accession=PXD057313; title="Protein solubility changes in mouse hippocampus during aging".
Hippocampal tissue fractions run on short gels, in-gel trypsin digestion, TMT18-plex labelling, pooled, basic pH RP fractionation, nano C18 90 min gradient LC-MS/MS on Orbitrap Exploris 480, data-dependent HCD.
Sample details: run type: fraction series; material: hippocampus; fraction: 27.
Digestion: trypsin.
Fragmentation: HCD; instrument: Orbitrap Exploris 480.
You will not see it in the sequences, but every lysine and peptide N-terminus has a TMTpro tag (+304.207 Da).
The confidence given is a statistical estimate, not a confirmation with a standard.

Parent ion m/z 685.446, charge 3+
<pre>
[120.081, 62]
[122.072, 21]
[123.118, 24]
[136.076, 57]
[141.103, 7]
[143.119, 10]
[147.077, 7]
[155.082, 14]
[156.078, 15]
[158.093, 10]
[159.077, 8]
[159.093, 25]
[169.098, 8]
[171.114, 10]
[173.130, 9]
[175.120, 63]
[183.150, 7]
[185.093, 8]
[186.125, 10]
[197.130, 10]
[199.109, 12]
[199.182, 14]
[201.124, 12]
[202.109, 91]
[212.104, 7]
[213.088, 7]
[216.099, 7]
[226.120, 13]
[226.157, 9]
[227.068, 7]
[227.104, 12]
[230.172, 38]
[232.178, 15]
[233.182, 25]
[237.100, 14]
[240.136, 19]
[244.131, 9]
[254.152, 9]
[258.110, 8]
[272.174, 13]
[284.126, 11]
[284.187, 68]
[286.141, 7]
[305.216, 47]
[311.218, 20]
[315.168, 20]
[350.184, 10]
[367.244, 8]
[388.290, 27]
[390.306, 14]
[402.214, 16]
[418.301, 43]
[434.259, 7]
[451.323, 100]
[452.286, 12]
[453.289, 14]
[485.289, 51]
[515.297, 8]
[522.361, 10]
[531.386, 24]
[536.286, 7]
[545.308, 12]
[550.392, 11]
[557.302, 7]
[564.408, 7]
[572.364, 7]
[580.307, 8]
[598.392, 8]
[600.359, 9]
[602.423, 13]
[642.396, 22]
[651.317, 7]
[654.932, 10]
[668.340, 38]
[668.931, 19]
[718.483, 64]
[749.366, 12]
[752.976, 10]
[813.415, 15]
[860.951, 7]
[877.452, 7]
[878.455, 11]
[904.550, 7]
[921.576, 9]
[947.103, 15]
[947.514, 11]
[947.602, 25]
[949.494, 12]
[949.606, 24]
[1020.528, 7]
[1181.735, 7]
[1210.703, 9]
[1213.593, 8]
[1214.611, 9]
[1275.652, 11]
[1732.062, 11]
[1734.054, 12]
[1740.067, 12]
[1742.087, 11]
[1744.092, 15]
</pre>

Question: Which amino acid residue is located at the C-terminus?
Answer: Lysine, written K.

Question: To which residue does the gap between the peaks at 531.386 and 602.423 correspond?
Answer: The match is alanine (A): gap 71.037, residue mass 71.037.

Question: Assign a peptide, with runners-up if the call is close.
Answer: LIATSNKPAVK
ID confidence: almost certain

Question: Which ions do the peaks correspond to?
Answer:
| m/z | ion |
|---|---|
| 451.323 | y1 |
| 718.483 | y4 |
| 305.216 | whole tag |
| 418.301 | b1 |
| 531.386 | b2 |
| 311.218 | y3++ |
| 668.931 | b7++ |
| 390.306 | a1 |
| 602.423 | b3 |
| 550.392 | y2 |
| 752.976 | b9++ |
| 904.550 | b6 |

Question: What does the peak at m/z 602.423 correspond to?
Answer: m/z 602.423, ion b3, the first 3 residues (LIA), charge 1+.

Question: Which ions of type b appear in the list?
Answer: b1, b2, b3, b6, b7 and b9.

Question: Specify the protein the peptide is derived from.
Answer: BTB/POZ domain-containing adapter for CUL3-mediated RhoA degradation protein 3 (Kctd10, Q922M3), residues 152 to 162.

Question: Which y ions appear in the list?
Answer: y1, y2, y3 and y4.